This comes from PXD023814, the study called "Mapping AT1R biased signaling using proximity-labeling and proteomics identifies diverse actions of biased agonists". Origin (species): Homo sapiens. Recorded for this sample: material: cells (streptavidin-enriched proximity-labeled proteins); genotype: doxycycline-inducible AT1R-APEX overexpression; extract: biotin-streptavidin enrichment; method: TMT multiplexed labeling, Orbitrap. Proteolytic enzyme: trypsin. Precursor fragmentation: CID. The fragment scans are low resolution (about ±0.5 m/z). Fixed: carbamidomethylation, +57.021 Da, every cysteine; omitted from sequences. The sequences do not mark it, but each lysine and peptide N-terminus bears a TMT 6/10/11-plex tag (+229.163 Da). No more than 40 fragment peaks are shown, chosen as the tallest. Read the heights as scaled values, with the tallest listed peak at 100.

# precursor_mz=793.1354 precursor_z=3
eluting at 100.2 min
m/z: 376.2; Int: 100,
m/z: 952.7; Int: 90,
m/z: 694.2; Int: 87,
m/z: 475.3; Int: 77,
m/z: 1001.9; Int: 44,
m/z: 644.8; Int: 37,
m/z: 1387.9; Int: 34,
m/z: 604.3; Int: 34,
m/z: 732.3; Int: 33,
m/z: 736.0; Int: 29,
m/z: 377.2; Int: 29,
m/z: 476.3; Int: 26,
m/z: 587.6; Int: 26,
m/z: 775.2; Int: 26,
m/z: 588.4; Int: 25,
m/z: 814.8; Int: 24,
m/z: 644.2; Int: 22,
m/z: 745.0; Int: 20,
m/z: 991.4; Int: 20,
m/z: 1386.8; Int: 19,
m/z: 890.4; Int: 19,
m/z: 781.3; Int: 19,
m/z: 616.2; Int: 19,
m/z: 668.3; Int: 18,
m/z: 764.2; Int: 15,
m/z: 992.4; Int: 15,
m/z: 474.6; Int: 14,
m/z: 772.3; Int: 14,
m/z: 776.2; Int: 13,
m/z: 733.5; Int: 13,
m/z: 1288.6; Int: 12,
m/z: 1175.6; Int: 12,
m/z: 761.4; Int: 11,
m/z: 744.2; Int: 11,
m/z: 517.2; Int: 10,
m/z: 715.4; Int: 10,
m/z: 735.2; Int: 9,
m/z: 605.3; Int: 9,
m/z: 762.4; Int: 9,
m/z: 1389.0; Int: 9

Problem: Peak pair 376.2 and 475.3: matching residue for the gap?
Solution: The two peaks differ by 99.1; this matches valine (V), residue mass 99.1.

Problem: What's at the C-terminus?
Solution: Residue: lysine (K).

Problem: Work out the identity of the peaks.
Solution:
* 376.2 = y1
* 475.3 = y2
* 604.3 = y3
* 732.3 = y4
* 890.4 = y6
* 991.4 = y7
* 761.4 = b5
* 644.8 = b9^2
* 1386.8 = b10
* 694.2 = b10^2
* 1001.9 = b16^2
* 715.4 = y4-NH3
* 772.3 = y5-NH3
* 605.3 = y3+i
* 733.5 = y4+i
* 992.4 = y7+i

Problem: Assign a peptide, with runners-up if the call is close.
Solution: FVTAIWNLLVTTGQEVK, probability 99%

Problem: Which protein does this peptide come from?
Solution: Exportin-2 (CSE1L, P55060), residues 293 to 309.

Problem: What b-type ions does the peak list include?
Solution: b5, b9, b10 and b16.